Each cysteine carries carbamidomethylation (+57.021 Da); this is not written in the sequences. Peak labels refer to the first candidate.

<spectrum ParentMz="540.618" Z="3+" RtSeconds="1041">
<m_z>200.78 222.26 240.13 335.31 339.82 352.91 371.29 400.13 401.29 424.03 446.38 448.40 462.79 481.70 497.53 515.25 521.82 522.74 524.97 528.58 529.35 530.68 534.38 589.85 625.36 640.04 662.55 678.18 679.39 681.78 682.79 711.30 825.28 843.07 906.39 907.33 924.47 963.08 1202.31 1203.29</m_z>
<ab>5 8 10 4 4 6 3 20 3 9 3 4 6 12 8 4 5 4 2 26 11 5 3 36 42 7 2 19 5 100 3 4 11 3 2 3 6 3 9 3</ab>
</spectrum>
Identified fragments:
* 200.78 = y(3)^2
* 240.13 = b(2)-H2O
* 339.82 = y(5)^2
* 371.29 = b(3)
* 400.13 = y(3)
* 401.29 = y(3) M+1
* 424.03 = b(4)-H2O
* 446.38 = y(7)^2
* 462.79 = b(9)-H2O^2
* 481.70 = y(8)^2
* 497.53 = y(13)^3
* 589.85 = y(10)^2
* 625.36 = y(11)^2
* 678.18 = y(5)
* 681.78 = y(12)^2
* 711.30 = b(7)-H2O
* 825.28 = b(8)-H2O
* 924.47 = b(9)-H2O
Putative peptide: EKLATDANVYDPRK - secure, 99%
Modified residues: none
Cleavages seen: 8 of 13
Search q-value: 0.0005
Source protein: Fructose-bisphosphate aldolase (C8U37_11733, A0A2T5IF45)
Residues: 246-259
Species: Trichococcus patagoniensis
Precursor neutral mass: 1618.832 Da

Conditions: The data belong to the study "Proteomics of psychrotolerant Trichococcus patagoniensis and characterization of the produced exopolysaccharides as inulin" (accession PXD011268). Sample source (organism): Trichococcus patagoniensis. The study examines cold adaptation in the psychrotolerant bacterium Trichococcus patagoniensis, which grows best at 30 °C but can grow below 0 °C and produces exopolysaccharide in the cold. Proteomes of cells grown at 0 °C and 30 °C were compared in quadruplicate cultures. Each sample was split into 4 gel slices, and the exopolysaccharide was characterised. The digest was prepared with trypsin. Precursors were fragmented using CID; instrument: LTQ Orbitrap. Fragments were measured at unit resolution, so match them within 0.5 m/z.